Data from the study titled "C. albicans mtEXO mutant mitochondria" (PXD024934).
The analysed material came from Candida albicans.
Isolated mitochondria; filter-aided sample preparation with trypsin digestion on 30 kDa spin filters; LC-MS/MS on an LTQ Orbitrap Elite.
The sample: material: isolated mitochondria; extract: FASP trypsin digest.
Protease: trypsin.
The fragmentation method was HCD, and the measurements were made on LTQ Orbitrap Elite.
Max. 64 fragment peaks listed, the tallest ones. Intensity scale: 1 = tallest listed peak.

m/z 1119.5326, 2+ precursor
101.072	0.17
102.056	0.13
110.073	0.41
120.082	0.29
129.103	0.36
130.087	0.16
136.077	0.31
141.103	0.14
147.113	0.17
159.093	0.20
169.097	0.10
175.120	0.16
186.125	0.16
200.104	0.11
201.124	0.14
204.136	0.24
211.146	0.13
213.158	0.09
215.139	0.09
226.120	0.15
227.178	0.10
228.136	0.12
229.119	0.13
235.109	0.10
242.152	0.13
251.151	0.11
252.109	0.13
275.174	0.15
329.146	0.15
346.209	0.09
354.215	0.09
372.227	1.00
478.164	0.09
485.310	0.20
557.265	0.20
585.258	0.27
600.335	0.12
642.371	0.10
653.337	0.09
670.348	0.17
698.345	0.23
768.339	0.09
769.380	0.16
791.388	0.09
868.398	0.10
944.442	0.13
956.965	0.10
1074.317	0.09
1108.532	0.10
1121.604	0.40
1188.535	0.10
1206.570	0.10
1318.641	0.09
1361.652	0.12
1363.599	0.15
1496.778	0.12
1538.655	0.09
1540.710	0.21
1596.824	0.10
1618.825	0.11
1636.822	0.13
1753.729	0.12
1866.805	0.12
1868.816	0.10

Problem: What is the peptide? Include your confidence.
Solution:
- WFNHIASFTEEFEDLPAGK (0.99)

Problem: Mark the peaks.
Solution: 102.056 -> imm(E); 110.073 -> imm(H); 120.082 -> imm(F); 129.103 -> y1-H2O; 130.087 -> y1-NH3; 141.103 -> internal PA-CO; 147.113 -> y1; 159.093 -> imm(W); 169.097 -> internal PA; 186.125 -> y2-H2O; 201.124 -> internal DL-CO; 204.136 -> y2; 211.146 -> internal LP; 226.120 -> internal PAG; 229.119 -> internal DL; 235.109 -> internal SF; 251.151 -> internal HI; 252.109 -> internal NH; 275.174 -> y3; 354.215 -> y4-H2O; 372.227 -> y4; 485.310 -> y5; 557.265 -> a4; 585.258 -> b4; 600.335 -> y6; 670.348 -> a5; 698.345 -> b5; 769.380 -> b6; 944.442 -> y17-NH3++; 1540.710 -> y14; 1753.729 -> b14; 1866.805 -> b15

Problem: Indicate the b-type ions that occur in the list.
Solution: b4, b5, b6, b14 and b15.